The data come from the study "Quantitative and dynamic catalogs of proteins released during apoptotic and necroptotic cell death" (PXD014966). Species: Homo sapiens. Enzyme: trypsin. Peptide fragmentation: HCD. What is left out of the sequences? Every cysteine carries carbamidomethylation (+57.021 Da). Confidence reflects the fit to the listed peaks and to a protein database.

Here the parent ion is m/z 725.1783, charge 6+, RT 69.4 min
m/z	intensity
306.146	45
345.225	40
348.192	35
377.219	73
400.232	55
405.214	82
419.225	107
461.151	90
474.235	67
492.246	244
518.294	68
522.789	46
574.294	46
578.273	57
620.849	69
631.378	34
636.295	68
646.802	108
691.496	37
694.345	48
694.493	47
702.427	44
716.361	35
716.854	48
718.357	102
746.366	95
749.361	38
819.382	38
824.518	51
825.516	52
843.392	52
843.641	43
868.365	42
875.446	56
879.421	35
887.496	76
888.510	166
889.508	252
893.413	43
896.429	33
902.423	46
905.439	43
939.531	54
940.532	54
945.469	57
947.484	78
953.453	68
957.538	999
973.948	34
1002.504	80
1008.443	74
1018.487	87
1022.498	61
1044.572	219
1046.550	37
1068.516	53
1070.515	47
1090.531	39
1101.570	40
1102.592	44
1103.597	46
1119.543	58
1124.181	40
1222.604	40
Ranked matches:
- SVPGITSTPHPMDHPSAFYSPPHNGLLTDHHESLDNDVAR, probable, 90%
Modifications: none
Elemental formula: C189H281N55O62S
Calculated mass: 4345.0247 Da
Mass error: +0.3 ppm
Matched intensity: 12%
Bonds covered: 10 of 39
From protein: PALM2-AKAP2 fusion protein (PALM2AKAP2, Q9Y2D5)
Species: Homo sapiens
Measured neutral mass: 4345.026 Da
Residues the ladder does not order: S1-S16, A17-S20, P22-H23, G25-D29, E32-D35, N36-D37, V38-R40
Peak labels: y3 at 345.23, y5 at 574.29, y9 at 1018.49, y10++ at 578.27, y11++ at 646.80, y16++ at 896.43, y17++ at 953.45, y19++ at 1070.52, y20+++ at 746.37, y24+++ at 902.42